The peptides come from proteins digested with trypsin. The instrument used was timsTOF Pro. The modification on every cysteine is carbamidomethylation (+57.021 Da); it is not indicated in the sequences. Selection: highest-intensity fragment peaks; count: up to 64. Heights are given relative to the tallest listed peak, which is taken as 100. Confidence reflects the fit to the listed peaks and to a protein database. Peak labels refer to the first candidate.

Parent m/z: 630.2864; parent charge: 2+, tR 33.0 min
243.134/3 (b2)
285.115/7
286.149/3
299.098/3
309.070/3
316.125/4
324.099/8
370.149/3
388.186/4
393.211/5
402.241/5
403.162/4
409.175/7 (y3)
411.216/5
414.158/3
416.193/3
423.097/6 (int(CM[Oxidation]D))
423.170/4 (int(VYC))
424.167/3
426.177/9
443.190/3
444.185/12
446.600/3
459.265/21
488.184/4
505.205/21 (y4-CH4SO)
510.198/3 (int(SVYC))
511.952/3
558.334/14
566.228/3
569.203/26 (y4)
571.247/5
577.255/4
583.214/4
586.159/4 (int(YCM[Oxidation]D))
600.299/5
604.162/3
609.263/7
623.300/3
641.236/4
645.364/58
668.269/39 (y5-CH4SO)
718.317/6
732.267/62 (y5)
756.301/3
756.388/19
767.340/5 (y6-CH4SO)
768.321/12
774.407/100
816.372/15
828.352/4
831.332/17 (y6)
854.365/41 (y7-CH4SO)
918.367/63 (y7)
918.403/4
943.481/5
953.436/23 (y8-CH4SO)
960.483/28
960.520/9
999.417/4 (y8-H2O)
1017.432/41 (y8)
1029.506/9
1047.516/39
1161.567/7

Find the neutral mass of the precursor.
In daltons, 1258.558, from (m/z − 1.00728) × 2.

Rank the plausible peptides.
* EIVSVYCM[Oxidation]DK	99%

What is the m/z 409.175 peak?
The ion y3 gives the peak at m/z 409.175; it corresponds to the last 3 residues (MDK), charge 1+.

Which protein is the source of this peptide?
Beta-2-glycoprotein 1 (LOC116043044, A0A8D0CXC1, Sander lucioperca), residues 300 to 309.

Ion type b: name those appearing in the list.
b2.